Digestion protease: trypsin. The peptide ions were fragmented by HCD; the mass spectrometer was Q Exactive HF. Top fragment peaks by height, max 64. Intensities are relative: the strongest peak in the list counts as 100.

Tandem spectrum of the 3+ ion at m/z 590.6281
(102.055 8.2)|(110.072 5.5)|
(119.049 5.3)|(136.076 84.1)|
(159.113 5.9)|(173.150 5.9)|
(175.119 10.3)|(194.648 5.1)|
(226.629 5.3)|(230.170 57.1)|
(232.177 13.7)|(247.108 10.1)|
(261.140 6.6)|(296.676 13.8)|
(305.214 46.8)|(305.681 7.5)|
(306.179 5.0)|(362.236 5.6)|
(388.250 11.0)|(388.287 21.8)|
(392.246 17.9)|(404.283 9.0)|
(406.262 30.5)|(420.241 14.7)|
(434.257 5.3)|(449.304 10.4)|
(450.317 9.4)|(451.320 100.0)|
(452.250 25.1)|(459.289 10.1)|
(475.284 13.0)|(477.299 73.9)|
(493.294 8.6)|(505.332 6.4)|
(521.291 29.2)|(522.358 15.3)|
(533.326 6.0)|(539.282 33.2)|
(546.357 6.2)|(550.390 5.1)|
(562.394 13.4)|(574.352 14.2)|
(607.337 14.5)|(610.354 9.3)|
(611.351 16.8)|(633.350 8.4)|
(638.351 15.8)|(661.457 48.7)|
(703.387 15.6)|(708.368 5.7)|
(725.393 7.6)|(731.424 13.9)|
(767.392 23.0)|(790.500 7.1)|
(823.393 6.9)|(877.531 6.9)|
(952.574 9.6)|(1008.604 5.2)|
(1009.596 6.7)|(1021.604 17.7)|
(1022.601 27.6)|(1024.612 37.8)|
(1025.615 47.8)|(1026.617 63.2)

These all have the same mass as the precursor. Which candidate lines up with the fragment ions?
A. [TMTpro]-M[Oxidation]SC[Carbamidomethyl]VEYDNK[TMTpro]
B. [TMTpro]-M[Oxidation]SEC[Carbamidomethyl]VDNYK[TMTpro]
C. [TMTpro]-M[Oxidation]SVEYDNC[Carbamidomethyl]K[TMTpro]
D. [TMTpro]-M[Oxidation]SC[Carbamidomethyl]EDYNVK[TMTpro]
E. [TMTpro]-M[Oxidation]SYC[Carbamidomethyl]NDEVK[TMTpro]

The answer is C, [TMTpro]-M[Oxidation]SVEYDNC[Carbamidomethyl]K[TMTpro].

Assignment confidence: 0.99
Annotated peaks: y1 451.320; y2 611.351; y2^2 306.179; y3 725.393; b1 452.250; b2 539.282; b3 638.351; b4 767.392; y3-17 708.368; y4-17 823.393; b2-64 475.284; b3-64 574.352; a3 610.354; imm. E 102.055; imm. Y 136.076; tag ion 305.214